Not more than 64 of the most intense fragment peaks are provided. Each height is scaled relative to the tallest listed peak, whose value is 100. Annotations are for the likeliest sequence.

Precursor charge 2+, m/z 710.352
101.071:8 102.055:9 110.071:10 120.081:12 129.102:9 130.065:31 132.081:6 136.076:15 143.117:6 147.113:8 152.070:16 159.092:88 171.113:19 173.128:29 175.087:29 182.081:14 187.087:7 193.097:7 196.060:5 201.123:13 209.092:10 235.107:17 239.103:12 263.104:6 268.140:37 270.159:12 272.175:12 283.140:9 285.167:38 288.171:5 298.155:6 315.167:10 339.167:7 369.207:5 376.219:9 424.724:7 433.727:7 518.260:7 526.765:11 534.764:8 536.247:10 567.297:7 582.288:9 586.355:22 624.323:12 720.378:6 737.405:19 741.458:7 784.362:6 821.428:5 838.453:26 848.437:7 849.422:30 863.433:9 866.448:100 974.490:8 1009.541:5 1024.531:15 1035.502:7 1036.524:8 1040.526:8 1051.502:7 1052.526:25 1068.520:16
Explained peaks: 147.113 y1 +K, 376.219 y3 +TQ, 586.355 y5 +PI, 974.490 y8 +SWD, 201.123 b2 +SI, 315.167 b3 +N, 129.102 y1-H2O, 173.128 a2, 101.071 imm(Q), 159.092 imm(W)
Suggested sequence: SINMSWDPITQK
Probability correct: 99%
PTMs: none | Elemental formula: C62H98N16O20S | Explained intensity: 21% | Backbone bonds with an ion: 6 of 11 | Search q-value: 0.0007 | Protein: Poly(U)-binding-splicing factor hfp (hfp, Q8T6B9) | Residues: 158-169 | Neutral mass: 1418.689 Da | Residues the ladder does not order: S1-I2, S5-D7, P8-I9, T10-Q11

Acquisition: The material is from Drosophila melanogaster. The protein sample was treated with trypsin for digestion. How were the spectra acquired? On Q Exactive, using HCD.